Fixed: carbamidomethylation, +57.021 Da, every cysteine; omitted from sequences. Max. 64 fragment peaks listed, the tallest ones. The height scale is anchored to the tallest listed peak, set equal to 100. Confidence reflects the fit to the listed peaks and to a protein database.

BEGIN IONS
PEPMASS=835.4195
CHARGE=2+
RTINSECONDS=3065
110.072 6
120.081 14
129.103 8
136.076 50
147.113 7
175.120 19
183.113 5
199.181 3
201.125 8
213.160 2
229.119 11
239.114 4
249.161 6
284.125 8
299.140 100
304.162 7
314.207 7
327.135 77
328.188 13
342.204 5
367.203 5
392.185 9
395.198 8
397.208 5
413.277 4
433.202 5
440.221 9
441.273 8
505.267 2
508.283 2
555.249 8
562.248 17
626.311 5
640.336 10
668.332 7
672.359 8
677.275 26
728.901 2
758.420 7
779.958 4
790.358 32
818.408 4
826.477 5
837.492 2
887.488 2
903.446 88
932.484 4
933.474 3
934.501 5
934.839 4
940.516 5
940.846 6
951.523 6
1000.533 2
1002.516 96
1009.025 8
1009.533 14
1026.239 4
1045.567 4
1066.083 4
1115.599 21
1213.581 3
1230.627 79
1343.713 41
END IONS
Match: YYLN[Deamidated]LVLIDEEER [very strong]
Formula: C76H116N16O26; Bonds covered: 11 of 12; Species: Homo sapiens; Precursor neutral mass: 1668.824 Da
Peak identities: y1 at 175.120 | y2 at 304.162 | y3 at 433.202 | y4 at 562.248 | y5 at 677.275 | y6 at 790.358 | y7 at 903.446 | y8 at 1002.516 | y9 at 1115.599 | y10 at 1230.627 | y11 at 1343.713 | y11²⁺ at 672.359 | b2 at 327.135 | b3 at 440.221 | b4 at 555.249 | b5 at 668.332 | a2 at 299.140 | a5 at 640.336 | internal LN[Deamidated]-CO at 201.125 | internal LV at 213.160 | internal LN[Deamidated] at 229.119 | internal N[Deamidated]LV at 328.188 | internal LN[Deamidated]L at 342.204 | internal YLN[Deamidated] at 392.185 | internal LN[Deamidated]LV at 441.273 | internal YLN[Deamidated]L at 505.267 | immonium Y at 136.076

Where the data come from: Organism(s): Homo sapiens. Digested with trypsin. Acquired with HCD fragmentation.